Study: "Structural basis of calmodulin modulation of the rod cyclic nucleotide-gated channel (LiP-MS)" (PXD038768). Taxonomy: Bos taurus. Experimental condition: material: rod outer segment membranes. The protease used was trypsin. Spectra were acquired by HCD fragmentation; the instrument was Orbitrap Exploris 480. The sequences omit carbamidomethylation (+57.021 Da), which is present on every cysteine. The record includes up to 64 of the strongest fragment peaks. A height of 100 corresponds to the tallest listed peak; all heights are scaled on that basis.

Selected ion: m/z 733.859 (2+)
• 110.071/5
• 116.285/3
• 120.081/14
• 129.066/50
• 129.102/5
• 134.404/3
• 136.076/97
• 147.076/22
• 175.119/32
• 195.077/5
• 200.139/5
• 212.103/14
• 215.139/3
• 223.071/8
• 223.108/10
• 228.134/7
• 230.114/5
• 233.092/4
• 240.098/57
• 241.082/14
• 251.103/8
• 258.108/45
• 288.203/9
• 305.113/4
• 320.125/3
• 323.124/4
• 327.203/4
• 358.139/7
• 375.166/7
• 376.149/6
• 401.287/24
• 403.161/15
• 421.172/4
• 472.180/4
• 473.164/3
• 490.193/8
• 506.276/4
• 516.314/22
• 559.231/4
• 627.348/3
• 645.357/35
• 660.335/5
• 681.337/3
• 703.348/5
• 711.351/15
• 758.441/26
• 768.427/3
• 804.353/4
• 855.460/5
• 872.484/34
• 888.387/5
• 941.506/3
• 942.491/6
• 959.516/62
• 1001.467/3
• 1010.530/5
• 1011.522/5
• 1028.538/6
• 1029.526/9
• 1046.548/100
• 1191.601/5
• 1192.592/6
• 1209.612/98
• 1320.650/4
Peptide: EQYSSNLEDLIR (confident)
Formula: C62H99N17O24; Monoisotopic mass: 1465.7049 Da; Matched intensity: 78%; Protein match: Retinal guanylyl cyclase 1 (GUCY2D, P55203); Position in protein: 830-841; Taxon: Bos taurus; Neutral mass: 1465.703 Da; Cleavage: one end was not made by the enzyme; Order not fixed by the main ion series: E1-Q2
Assigned peaks:
• 110.071/5 = ?
• 116.285/3 = ?
• 120.081/14 = ?
• 129.066/50 = ?
• 129.102/5 = ?
• 134.404/3 = ?
• 136.076/97 = immonium Y
• 147.076/22 = ?
• 175.119/32 = y1
• 195.077/5 = ?
• 200.139/5 = internal NL-CO
• 212.103/14 = ?
• 215.139/3 = ?
• 223.071/8 = ?
• 223.108/10 = internal YS-CO
• 228.134/7 = internal NL
• 230.114/5 = a2
• 233.092/4 = internal YS-H2O
• 240.098/57 = b2-H2O
• 241.082/14 = b2-NH3
• 251.103/8 = internal YS
• 258.108/45 = b2
• 288.203/9 = y2
• 305.113/4 = ?
• 320.125/3 = ?
• 323.124/4 = ?
• 327.203/4 = ?
• 358.139/7 = ?
• 375.166/7 = ?
• 376.149/6 = ?
• 401.287/24 = y3
• 403.161/15 = b3-H2O
• 421.172/4 = b3
• 472.180/4 = ?
• 473.164/3 = ?
• 490.193/8 = b4-H2O
• 506.276/4 = ?
• 516.314/22 = y4
• 559.231/4 = ?
• 627.348/3 = y5-H2O
• 645.357/35 = y5
• 660.335/5 = y11-H2O^2+
• 681.337/3 = ?
• 703.348/5 = ?
• 711.351/15 = ?
• 758.441/26 = y6
• 768.427/3 = ?
• 804.353/4 = b7-H2O
• 855.460/5 = y7-NH3
• 872.484/34 = y7
• 888.387/5 = ?
• 941.506/3 = y8-H2O
• 942.491/6 = y8-NH3
• 959.516/62 = y8
• 1001.467/3 = ?
• 1010.530/5 = ?
• 1011.522/5 = ?
• 1028.538/6 = y9-H2O
• 1029.526/9 = y9-NH3
• 1046.548/100 = y9
• 1191.601/5 = y10-H2O
• 1192.592/6 = y10-NH3
• 1209.612/98 = y10
• 1320.650/4 = y11-NH3